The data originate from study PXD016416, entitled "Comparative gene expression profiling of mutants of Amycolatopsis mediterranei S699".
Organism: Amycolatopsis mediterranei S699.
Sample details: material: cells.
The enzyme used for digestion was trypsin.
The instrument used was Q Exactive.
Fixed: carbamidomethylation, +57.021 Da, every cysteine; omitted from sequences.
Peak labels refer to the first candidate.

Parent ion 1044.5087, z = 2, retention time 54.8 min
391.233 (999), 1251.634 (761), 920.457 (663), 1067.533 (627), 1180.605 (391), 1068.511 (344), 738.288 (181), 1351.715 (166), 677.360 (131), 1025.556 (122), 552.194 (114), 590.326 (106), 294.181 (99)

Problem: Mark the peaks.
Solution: 294.181 is y2 +FK, 391.233 is y3 +P, 590.326 is y5 +AQ, 677.360 is y6 +S, 920.457 is y8 +GW, 1067.533 is y9 +F, 1180.605 is y10 +L, 1251.634 is y11 +A, 738.288 is b7

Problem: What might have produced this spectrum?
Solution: VSTGDYDVALFGWSAQPFK
Certainty: 99%